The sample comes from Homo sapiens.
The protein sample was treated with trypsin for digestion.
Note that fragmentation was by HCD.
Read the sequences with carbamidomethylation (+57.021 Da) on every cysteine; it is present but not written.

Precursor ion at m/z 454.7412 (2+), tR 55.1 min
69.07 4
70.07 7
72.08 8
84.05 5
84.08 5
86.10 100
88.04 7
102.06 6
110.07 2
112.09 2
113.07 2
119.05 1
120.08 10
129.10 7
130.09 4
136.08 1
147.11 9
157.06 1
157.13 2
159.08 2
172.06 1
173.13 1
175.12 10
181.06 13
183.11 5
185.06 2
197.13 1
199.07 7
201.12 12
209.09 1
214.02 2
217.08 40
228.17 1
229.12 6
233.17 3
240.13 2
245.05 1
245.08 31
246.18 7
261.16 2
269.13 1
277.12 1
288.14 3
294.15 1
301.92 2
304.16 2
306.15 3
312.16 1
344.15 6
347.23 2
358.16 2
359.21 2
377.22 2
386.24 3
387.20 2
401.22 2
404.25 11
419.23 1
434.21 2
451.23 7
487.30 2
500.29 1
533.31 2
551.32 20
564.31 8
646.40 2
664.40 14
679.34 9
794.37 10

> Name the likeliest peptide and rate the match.
DELFGTVK
Reliability: confident

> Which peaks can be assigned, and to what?
147.11 = y1, 246.18 = y2, 347.23 = y3, 404.25 = y4, 551.32 = y5, 664.40 = y6, 245.08 = b2, 358.16 = b3, 129.10 = y1-H2O, 130.09 = y1-NH3, 228.17 = y2-H2O, 386.24 = y4-H2O, 533.31 = y5-H2O, 88.04 = a1, 217.08 = a2, 159.08 = internal GT, 173.13 = internal TV-CO, 183.11 = internal TV-H2O, 201.12 = internal TV, 233.17 = internal LF-CO, 261.16 = internal LF, 288.14 = internal FGT-H2O, 306.15 = internal FGT, 419.23 = internal LFGT, 72.08 = immonium V, 84.05 = immonium E-H2O, 84.08 = immonium K-NH3, 86.10 = immonium L/I, 102.06 = immonium E, 120.08 = immonium F
Looks chimeric with: IDDIFER (2+, m/z 454.23): 175.12 = y1, 229.12 = b2, 304.16 = y2, 344.15 = b3, 451.23 = y3, 564.31 = y4, 679.34 = y5, 794.37 = y6